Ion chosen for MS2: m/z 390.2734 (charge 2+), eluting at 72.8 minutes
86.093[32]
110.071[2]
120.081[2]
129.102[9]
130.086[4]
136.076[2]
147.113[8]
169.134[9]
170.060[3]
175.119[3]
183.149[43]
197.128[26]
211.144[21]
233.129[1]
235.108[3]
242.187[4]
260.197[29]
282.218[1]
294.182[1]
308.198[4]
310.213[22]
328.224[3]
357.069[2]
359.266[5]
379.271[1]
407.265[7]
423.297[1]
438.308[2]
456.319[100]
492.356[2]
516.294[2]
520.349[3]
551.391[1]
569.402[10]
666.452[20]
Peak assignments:
  147.11 y1
  260.20 y2
  359.27 y3
  456.32 y4
  569.40 y5
  666.45 y6
  211.14 b2
  520.35 b5
  129.10 y1-H2O
  130.09 y1-NH3
  242.19 y2-H2O
  438.31 y4-H2O
  183.15 a2
  492.36 a5
  169.13 PV-CO internal
  197.13 PV internal
  308.20 PIP internal
  310.21 IPV internal
  407.27 PIPV internal
  423.30 IPVL internal
Call: IPIPVLK
Confidence in the match: 99%
Also possible: none
Modifications: none
Chemical formula: C39H70N8O8
Intensity explained: 85%
Cleavages seen: 6 of 6
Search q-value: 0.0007
From protein: Electron transfer flavoprotein-ubiquinone oxidoreductase (g.41832, A0A1B6F0H2)
Residues: 153-159

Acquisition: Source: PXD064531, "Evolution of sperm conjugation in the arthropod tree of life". The proteins were cleaved with trypsin. For these measurements the instrument was Orbitrap Fusion Lumos.